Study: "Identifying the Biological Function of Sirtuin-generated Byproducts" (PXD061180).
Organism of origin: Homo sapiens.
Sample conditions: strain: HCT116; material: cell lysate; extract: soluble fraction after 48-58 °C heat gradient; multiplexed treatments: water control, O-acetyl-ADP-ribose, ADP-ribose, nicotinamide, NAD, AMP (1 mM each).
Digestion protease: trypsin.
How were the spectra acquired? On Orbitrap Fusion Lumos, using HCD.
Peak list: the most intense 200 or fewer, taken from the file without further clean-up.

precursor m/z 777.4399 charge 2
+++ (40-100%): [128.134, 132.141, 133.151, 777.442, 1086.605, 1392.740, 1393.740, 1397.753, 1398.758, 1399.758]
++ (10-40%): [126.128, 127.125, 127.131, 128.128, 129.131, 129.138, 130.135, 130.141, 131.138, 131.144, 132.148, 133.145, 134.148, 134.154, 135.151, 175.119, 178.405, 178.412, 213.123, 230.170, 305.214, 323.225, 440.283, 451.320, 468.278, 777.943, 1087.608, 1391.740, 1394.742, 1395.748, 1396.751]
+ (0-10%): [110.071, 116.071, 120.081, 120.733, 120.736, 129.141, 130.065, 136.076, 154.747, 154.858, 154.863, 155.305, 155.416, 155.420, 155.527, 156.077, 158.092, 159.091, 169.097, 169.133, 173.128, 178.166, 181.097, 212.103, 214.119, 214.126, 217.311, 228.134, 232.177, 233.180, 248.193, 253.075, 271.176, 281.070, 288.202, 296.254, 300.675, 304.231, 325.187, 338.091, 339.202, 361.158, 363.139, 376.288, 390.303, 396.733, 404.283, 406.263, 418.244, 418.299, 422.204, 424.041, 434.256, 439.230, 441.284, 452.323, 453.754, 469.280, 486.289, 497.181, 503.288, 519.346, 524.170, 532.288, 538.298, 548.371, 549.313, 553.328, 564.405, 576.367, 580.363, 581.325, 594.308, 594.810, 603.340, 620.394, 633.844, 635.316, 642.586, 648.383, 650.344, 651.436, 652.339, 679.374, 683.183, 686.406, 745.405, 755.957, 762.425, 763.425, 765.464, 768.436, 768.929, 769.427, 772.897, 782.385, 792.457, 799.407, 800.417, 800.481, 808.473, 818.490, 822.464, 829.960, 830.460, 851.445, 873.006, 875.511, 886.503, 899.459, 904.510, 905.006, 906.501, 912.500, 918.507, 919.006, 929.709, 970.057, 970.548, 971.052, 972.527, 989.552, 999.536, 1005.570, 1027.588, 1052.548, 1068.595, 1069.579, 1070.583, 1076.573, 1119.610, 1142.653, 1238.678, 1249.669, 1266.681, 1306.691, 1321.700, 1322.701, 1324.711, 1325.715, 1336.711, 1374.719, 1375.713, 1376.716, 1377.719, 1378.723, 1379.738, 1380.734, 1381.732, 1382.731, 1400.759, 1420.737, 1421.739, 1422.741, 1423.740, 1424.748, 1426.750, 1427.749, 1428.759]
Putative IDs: {"[TMTpro]-YPNINVNFLR": 0.99}
Formula: C66[13C]7H113N17[15N]2O18 | Calculated mass: 1552.8687 Da | Precursor error: -2.2 ppm | Share of listed intensity explained: 59% | Backbone bonds with an ion: 9 of 9 | Organism: Homo sapiens | Order taken from the database: none
Labelled peaks: 777.442 is prec(2+), 1086.605 is y(9), 132.141 is reporter, 133.151 is reporter, 128.134 is reporter, 468.278 is b(1), 128.128 is reporter, 129.138 is reporter, 131.144 is reporter, 127.131 is reporter, 130.135 is reporter, 130.141 is reporter, 131.138 is reporter, 129.131 is reporter, 132.148 is reporter, 133.145 is reporter, 127.125 is reporter, 777.943 is prec(2+) iso1, 134.154 is reporter, 126.128 is reporter, 134.148 is reporter, 135.151 is reporter, 440.283 is a(1), 1087.608 is y(9) iso1, 305.214 is cleaved tag, 175.119 is y(1), 679.374 is b(3), 906.501 is b(5), 136.076 is immonium Y, 792.457 is b(4), 762.425 is y(6), 768.929 is prec-NH3(2+), 1069.579 is y(9)-NH3, 439.230 is int PNIN, 120.081 is immonium F, 989.552 is y(8), 538.298 is int PNINV, 1005.570 is b(6), 532.288 is y(4)-NH3, 1119.610 is b(7), 648.383 is y(5), 875.511 is y(7), 972.527 is y(8)-NH3, 549.313 is y(4), 1266.681 is b(8), 325.187 is int PNI, 769.427 is prec-NH3(2+) iso1, 418.244 is y(3)-NH3, 745.405 is y(6)-NH3, 288.202 is y(2), 652.339 is int PNINVN, 763.425 is y(6) iso1, 271.176 is y(2)-NH3, 158.092 is y(1)-NH3, 129.141 is reporter, 1238.678 is a(8), 1070.583 is y(9)-NH3 iso1, 768.436 is prec-H2O(2+), 469.280 is b(1) iso1, 441.284 is a(1) iso1